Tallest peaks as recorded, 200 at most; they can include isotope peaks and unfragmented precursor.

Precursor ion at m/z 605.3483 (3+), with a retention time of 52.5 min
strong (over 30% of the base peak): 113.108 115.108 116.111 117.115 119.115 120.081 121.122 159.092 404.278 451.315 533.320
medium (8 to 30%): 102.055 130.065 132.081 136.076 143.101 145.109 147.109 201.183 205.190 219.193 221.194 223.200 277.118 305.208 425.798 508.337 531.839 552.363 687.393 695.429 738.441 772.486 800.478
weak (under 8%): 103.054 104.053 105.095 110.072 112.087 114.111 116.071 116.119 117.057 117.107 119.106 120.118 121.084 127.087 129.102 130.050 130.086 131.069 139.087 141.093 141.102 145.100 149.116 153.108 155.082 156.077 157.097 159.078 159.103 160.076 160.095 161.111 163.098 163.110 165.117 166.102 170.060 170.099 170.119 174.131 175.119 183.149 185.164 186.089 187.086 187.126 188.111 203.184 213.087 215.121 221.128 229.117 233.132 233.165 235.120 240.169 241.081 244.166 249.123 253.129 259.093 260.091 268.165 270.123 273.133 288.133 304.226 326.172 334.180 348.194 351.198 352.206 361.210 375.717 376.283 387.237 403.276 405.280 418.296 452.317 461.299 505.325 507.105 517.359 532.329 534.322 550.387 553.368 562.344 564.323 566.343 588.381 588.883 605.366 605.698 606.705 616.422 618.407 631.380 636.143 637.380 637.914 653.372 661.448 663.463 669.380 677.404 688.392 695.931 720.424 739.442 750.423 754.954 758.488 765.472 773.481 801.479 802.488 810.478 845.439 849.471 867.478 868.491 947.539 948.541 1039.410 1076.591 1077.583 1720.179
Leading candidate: [iTRAQ8plex]-VEPGIFEWTK[iTRAQ8plex]
Match confidence: 0.50
Alternatives: [iTRAQ8plex]-VEPGLFEWTK[iTRAQ8plex] (confidence 0.50)
Observed mass: 1813.023 Da
Interpreted peaks (first sequence): E immonium (102.055) | tag reporter (113.108) | tag reporter (114.111) | tag reporter (115.108) | tag reporter (116.111) | tag reporter (116.119) | tag reporter (117.107) | tag reporter (117.115) | tag reporter (119.106) | tag reporter (119.115) | tag reporter (120.118) | tag reporter (121.122) | W immonium (159.092) | W immonium 13C (160.095) | internal-PGI (268.165) | intact tag (305.208) | y3-NH3++ (361.210) | a1 (376.283) | b1 (404.278) | b1 13C (405.280) | y1 (451.315) | y1 13C (452.317) | a2 (505.325) | b2 (533.320) | b2 13C (534.322) | y2 (552.363) | y2 13C (553.368) | y6++ (564.323) | b4-H2O (669.380) | b4 (687.393) | b4 13C (688.392) | y3-H2O (720.424) | y3 (738.441) | y3 13C (739.442) | a5 (772.486) | b5 (800.478) | b5 13C (801.479) | b5 13C2 (802.488) | y4-H2O (849.471) | y4 (867.478) | b6 (947.539) | b6 13C (948.541) | b7 (1076.591)

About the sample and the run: Cleaved with trypsin. Instrument used: Q Exactive.